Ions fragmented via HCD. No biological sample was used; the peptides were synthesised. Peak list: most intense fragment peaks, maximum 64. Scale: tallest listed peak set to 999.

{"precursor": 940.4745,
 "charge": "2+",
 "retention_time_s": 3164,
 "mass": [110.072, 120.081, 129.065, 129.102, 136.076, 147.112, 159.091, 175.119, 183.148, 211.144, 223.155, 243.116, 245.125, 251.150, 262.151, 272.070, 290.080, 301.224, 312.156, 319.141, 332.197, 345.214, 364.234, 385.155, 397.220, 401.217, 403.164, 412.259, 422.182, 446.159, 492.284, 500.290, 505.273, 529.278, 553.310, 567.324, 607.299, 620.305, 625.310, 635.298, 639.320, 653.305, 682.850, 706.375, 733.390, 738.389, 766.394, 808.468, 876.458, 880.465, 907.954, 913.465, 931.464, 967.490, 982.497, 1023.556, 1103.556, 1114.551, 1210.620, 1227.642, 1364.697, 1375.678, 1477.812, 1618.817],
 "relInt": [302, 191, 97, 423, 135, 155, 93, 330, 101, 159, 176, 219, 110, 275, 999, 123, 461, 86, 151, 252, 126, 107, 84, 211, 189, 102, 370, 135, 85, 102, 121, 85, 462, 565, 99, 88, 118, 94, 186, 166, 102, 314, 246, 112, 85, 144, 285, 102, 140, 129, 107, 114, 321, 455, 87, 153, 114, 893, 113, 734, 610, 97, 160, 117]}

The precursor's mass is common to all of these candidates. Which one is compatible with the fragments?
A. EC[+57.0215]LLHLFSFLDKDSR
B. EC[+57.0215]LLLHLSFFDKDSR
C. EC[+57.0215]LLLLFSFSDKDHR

Candidate A, EC[+57.0215]LLHLFSFLDKDSR. b and y ions matched: 18 for A, 12 for B and 6 for C.

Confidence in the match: 99%
Fragment assignments: {"262.151": "y2", "1114.551": "y9", "1227.642": "y10", "1364.697": "y11", "505.273": "y4", "290.080": "b2", "967.490": "y8", "403.164": "b3", "175.119": "y1", "931.464": "parent-H2O++", "653.305": "b5", "110.072": "imm. H", "766.394": "b6", "251.150": "int(LH)", "682.850": "y11++", "385.155": "b3-H2O", "120.081": "imm. F", "625.310": "a5", "223.155": "int(LH-CO)", "635.298": "b5-H2O", "880.465": "y7", "272.070": "b2-H2O", "1618.817": "b13", "913.465": "b7", "1210.620": "y10-NH3", "245.125": "y2-NH3", "1375.678": "b11", "620.305": "y5", "982.497": "b8-H2O", "733.390": "y6", "364.234": "int(LLH)"}